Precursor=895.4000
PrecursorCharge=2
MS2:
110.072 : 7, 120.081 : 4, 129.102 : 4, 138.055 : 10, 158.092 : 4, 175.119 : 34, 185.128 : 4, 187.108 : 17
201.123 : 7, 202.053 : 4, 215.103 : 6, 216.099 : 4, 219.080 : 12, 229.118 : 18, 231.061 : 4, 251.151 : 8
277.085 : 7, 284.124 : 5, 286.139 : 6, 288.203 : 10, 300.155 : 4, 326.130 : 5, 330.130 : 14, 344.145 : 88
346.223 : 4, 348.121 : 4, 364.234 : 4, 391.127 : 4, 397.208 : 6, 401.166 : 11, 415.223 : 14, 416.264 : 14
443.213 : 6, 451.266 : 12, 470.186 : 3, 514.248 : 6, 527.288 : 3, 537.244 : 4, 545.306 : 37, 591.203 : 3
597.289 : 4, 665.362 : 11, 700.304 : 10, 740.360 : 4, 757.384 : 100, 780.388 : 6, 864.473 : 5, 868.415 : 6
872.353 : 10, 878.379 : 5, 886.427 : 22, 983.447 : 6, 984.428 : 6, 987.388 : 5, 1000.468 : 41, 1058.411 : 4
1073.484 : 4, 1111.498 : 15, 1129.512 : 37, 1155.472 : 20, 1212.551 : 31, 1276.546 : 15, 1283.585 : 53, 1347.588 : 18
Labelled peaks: 175.119 [y1], 288.203 [y2], 416.264 [y3], 545.306 [y4], 757.384 [y6], 886.427 [y7], 1000.468 [y8], 1129.512 [y9], 1276.546 [y10], 1347.588 [y11], 229.118 [b2], 344.145 [b3], 443.213 [b4], 514.248 [b5], 158.092 [y1-NH3], 527.288 [y4-H2O], 740.360 [y6-NH3], 868.415 [y7-H2O], 983.447 [y8-NH3], 1111.498 [y9-H2O], 1212.551 [y10-CH4SO], 1283.585 [y11-CH4SO], 597.289 [b6-CH4SO], 201.123 [a2], 187.108 [internal DV-CO], 215.103 [internal DV], 219.080 [internal AM(ox)], 231.061 [internal DD], 277.085 [internal M(ox)E], 286.139 [internal DVA], 330.130 [internal DDV], 348.121 [internal AM(ox)E], 391.127 [internal M(ox)EN], 401.166 [internal DDVA], 470.186 [internal ENEP]
Sequence: LDDVAM(ox)ENEPDEQLR
ID confidence: 0.99
Mods: oxidation on M6 | Monoisotopic mass: 1788.7836 Da | Precursor error: +1.0 ppm | Intensity explained: 78% | Cleavages seen: 12 of 14 | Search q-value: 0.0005 | Neutral mass: 1788.785 Da | Order not shown by the fragments: L1-D2, P10-D11

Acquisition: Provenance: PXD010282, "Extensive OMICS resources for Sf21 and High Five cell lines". Species listed for the study: Spodoptera frugiperda and Trichoplusia ni. Conditions of this sample: strain: Sf21; material: cells; extract: tryptic peptides, high pH reversed-phase prefractionated; method: MaxQuant Andromeda peak list, HCD FTMS. The protease here was trypsin. Processing: isotope clusters collapsed and converted to charge 1; other peaks left as measured.